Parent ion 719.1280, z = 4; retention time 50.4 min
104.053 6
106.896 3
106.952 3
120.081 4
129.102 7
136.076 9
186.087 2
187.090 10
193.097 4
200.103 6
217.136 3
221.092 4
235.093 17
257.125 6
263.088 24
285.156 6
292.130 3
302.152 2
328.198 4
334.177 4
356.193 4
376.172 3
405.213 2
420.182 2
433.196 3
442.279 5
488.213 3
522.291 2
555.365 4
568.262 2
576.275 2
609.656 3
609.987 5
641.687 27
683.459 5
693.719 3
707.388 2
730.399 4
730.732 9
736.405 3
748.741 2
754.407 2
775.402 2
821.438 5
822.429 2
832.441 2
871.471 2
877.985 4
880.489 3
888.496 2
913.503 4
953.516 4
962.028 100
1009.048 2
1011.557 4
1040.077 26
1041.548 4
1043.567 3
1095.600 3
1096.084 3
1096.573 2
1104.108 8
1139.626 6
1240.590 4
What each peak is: 442.279 is y4; 555.365 is y5; 683.459 is y6; 1043.567 is y10; 522.291 is y10++; 707.388 is y13++; 821.438 is y15++; 877.985 is y16++; 913.503 is y17++; 962.028 is y18++; 641.687 is y18+++; 1011.557 is y19++; 1040.077 is y20++; 693.719 is y20+++; 1104.108 is y21++; 736.405 is y21+++; 1139.626 is y22++; 263.088 is b2; 376.172 is b3; 433.196 is b4; 953.516 is y18-NH3++; 1095.600 is y21-NH3++; 235.093 is a2; 186.087 is int(QG); 193.097 is int(GY-CO); 200.103 is int(AQ); 221.092 is int(GY); 257.125 is int(AQG); 285.156 is int(QGV); 292.130 is int(GYA); 302.152 is int(MIG); 334.177 is int(IGY); 356.193 is int(AQGV); 405.213 is int(IGYA); 104.053 is immonium M; 136.076 is immonium Y
Ranking:
#1 MMIGYAQGVPAIVERVDAACDKLGLPR (confidence 50%)
#2 MMIGYAQGVPAIVERVDAACDKLGIPR (confidence 50%)
Mass alone cannot separate the I and L versions.
Precursor neutral mass: 2872.483 Da

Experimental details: Sample origin: Akkermansia muciniphila ATCC BAA-835. The sample: strain: MucT (ATCC BAA-835); material: cells; medium: basal medium; treatment: vehicle control; time: 21 h. Protease for the digest: trypsin. The fragmentation method was HCD, and the measurements were made on Orbitrap Exploris 480.